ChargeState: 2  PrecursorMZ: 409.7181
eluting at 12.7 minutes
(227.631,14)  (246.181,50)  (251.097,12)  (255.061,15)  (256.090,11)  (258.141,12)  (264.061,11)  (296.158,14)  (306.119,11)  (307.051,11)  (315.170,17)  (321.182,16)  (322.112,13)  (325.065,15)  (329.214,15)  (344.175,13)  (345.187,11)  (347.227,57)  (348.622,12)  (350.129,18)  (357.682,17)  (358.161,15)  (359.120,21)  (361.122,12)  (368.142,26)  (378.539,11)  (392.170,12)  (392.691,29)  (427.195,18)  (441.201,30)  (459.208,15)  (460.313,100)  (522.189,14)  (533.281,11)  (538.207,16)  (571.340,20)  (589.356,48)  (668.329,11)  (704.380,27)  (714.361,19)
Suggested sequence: NDELTVK, firm
Mods: none | Chemical formula: C34H59N9O14 | Calculated monoisotopic mass: 817.4181 Da | Mass error: +4.3 ppm | Intensity explained: 45% | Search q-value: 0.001 | Observed mass: 817.422 Da | Residues whose order the peaks leave open: V6-K7
Ions assigned: [(246.18, "y2"), (329.21, "y3-H2O"), (347.23, "y3"), (358.16, "internal DEL"), (359.12, "b3"), (459.21, "internal DELT"), (460.31, "y4"), (571.34, "y5-H2O"), (589.36, "y5"), (704.38, "y6")]

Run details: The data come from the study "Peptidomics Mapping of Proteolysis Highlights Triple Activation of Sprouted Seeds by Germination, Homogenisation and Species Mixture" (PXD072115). Acquired on timsTOF Pro.